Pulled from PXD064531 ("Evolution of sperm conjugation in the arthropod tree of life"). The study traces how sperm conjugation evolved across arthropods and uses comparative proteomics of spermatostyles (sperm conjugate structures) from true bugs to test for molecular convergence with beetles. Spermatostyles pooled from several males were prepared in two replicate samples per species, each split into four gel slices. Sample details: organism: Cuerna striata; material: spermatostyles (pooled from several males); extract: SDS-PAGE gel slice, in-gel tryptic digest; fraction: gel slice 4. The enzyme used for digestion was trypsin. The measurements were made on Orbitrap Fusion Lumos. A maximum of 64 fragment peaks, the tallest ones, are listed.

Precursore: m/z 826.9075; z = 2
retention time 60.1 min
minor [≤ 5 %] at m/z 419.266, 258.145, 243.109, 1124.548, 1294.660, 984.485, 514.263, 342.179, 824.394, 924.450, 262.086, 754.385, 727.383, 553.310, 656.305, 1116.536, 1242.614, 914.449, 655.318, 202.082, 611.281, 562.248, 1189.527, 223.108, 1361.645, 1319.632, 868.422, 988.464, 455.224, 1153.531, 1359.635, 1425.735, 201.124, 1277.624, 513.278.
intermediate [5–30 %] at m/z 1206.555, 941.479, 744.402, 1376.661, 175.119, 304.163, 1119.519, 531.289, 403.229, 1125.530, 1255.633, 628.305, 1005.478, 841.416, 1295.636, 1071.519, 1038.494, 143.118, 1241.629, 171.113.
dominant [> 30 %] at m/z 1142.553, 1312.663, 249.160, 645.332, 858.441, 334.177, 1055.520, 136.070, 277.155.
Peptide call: YIGLSNM[Oxidation]NVNQVER (99%)
Mods: oxidation on M7
Formula: C69H113N21O24S
Intensity explained: 83%
Cleavages seen: 12 of 13
From protein: NADP-dependent oxidoreductase domain-containing protein (g.36223, A0A1B6FRX0)
Neutral mass: 1651.800 Da
What each peak is:
mz,ion
143.118,IG-CO internal
171.113,IG internal
175.119,y1
201.124,LS internal
202.082,SN internal
243.109,NQ internal
249.160,a2
258.145,GLS internal
262.086,NM[Oxidation] internal
277.155,b2
304.163,y2
334.177,b3
342.179,VNQ internal
403.229,y3
513.278,y4-H2O
514.263,y4-NH3
531.289,y4
628.305,y5-NH3
645.332,y5
744.402,y6
841.416,y7-NH3
858.441,y7
941.479,y8-CH4SO
1005.478,y8
1055.520,y9-CH4SO
1119.519,y9
1142.553,y10-CH4SO
1189.527,y10-NH3
1206.555,y10
1255.633,y11-CH4SO
1312.663,y12-CH4SO
1319.632,y11
1359.635,y12-NH3
1376.661,y12